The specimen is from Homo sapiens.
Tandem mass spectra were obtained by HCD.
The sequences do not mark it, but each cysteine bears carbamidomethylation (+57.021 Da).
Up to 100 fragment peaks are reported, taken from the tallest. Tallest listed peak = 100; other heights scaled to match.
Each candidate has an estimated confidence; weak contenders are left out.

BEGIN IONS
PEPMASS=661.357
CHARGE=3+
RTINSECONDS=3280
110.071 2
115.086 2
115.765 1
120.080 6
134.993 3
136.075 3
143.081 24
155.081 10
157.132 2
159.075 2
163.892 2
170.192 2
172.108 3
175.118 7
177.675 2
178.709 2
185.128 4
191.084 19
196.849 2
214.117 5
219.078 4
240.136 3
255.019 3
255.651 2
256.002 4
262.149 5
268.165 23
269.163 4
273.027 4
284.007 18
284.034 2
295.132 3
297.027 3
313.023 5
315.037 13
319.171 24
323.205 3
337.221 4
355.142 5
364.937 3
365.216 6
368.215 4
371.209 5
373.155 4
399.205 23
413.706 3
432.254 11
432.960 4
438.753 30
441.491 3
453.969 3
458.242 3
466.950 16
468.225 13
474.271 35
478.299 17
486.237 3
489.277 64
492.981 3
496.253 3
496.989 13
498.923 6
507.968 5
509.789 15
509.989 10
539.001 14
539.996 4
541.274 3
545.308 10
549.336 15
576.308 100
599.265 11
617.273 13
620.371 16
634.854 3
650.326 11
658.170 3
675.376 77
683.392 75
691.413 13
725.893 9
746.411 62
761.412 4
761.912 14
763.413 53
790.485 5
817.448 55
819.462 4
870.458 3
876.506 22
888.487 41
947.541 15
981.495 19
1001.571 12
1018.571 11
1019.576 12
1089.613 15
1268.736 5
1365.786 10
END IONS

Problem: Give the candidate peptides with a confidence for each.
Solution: SMPGLMPPGLLAAAVSGLGSR
P(correct): 99%
Next best: none

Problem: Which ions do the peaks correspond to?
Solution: 175.118 y1 | 262.149 y2 | 319.171 y3 | 432.254 y4 | 489.277 y5 | 576.308 y6 | 675.376 y7 | 746.411 y8 | 817.448 y9 | 888.487 y10 | 1001.571 y11 | 1268.736 y14 | 1365.786 y15 | 683.392 y15^2 | 219.078 b2 | 373.155 b4 | 486.237 b5 | 617.273 b6 | 981.495 b10 | 355.142 b4-H2O | 468.225 b5-H2O | 599.265 b6-H2O | 191.084 a2 | 458.242 a5 | 115.086 int. AA-CO | 143.081 int. AA | 155.081 int. PG | 157.132 int. LA-CO | 185.128 int. LA | 214.117 int. AAA | 268.165 int. PGL | 365.216 int. PPGL | 399.205 int. MPGL | 478.299 int. PPGLL | 496.253 int. PGLMP | 549.336 int. PPGLLA